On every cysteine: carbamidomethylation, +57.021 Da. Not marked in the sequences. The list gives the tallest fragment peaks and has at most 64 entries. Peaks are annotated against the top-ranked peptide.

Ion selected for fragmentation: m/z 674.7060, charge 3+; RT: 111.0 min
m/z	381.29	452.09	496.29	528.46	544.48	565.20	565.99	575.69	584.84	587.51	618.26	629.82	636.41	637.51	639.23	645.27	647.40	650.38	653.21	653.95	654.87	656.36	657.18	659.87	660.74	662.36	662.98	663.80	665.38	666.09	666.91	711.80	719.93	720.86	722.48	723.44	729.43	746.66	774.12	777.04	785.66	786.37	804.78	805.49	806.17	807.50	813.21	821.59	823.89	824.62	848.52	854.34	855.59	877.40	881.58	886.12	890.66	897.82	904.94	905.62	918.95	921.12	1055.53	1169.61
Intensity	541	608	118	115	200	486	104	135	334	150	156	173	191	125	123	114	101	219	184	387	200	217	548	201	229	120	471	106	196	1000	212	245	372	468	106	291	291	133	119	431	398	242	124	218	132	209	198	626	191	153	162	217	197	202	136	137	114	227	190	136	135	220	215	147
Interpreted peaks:
y3 +EAR[Label:13C(6)]	381.29
y4 +A	452.09
y5 +L	565.20
y6 +A	636.41
y7 +S	723.44
y8 +M	854.34
y15²⁺	805.49
y17²⁺ +TV	905.62
b10	1055.53
b10²⁺	528.46
b11²⁺ +L	584.84
b12²⁺ +M	650.38
b14²⁺ +SA	729.43
b15²⁺ +L	785.66
b16²⁺ +A	821.59
b17²⁺ +E	886.12
y6-H2O	618.26
b5-H2O	496.29
b15-H2O²⁺	777.04
Peptide candidates:
1. VLTVTAVQENLMSALAEAR[Label:13C(6)] | 99%
Modifications: a heavy SILAC label on R19
Molecular formula: C80[13C]6H150N24O29S
Calculated monoisotopic mass: 2021.0923 Da
Backbone bonds with an ion: 10 of 18
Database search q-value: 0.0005
Protein: Trifunctional purine biosynthetic protein adenosine-3 (Gart, Q64737)
Location: 386-404
Neutral mass: 2021.096 Da
Order not shown by the fragments: V1-L2, T3-V4, T5-N10, A18-R19

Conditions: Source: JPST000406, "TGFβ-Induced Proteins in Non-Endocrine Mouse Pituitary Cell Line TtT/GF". The sample was prepared from Mus musculus. The sample: strain: TtT/GF; material: cultured cells; silac mix: vehicle (light) and SB431542 TGFβ receptor I inhibitor (heavy); fraction: fraction 4. Digestion was done with trypsin. Tandem mass spectra were obtained on LTQ Orbitrap. Expect fragment mass errors of up to 0.5 m/z.